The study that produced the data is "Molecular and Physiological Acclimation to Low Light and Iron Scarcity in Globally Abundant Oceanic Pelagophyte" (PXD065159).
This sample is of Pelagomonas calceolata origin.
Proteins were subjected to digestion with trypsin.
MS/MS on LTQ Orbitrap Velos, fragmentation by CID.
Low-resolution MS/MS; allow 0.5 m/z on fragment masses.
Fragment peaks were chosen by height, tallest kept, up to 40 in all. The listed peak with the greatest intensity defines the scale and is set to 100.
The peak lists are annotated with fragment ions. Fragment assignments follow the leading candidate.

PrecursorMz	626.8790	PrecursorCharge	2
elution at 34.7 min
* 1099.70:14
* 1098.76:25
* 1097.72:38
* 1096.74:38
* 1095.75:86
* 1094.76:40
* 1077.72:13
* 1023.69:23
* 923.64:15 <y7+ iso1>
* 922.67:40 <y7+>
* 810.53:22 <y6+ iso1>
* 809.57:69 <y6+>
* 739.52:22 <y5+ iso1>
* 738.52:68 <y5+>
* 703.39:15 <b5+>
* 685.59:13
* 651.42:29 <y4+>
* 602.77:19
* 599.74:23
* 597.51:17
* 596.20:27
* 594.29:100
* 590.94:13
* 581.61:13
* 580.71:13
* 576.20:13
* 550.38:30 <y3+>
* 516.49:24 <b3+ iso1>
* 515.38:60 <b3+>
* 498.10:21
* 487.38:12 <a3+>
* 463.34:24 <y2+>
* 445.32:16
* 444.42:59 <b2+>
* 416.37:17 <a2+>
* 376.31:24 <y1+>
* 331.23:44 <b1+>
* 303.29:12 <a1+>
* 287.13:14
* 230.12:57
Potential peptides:
* (tmt)-TLASTSSK(tmt), 99%
Mods: a TMT 6/10/11-plex tag on the N-terminus and a TMT 6/10/11-plex tag on K8
Molecular formula: C48[13C]8H99N11[15N]2O18
Calculated mass: 1251.7440 Da
Intensity explained: 48%
Cleavages seen: 7 of 7
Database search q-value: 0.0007
Stretches of unproven order: none